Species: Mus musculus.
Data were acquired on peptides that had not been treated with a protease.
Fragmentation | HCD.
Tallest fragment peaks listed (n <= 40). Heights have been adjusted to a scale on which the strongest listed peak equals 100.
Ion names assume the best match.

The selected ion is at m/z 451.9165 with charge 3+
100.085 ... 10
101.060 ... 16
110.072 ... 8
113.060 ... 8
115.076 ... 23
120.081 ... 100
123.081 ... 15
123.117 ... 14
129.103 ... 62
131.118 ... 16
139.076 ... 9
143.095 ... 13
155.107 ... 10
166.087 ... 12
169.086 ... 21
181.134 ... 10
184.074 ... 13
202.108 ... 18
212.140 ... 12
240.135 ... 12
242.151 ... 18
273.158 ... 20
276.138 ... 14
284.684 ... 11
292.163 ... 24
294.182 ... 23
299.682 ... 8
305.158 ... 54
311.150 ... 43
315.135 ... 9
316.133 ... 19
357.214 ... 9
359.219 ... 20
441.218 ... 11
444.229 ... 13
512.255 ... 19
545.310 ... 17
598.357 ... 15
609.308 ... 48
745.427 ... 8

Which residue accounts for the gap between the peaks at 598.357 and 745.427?
The observed gap, 147.070, agrees with the residue mass of phenylalanine (F), 147.068.

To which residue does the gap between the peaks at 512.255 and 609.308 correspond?
Observed 97.053, residue mass 97.053, matched to proline (P).

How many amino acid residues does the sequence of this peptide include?
Length: 11 residues.

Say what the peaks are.
120.081 is imm. F, 166.087 is y1, 242.151 is b2, 273.158 is y5-CH4SO++, 294.182 is y2, 299.682 is b5++, 305.158 is y5++, 316.133 is internal PAM[Oxidation], 357.214 is internal KLD, 441.218 is y3, 444.229 is internal PAM[Oxidation]K, 512.255 is y4, 545.310 is y5-CH4SO, 598.357 is b5, 609.308 is y5, 745.427 is b6

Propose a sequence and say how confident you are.
LQKLDFPAM[Oxidation]KF
Conf.: high

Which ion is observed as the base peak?
The ion imm. F gives the peak at m/z 120.081; it corresponds to the immonium ion of phenylalanine.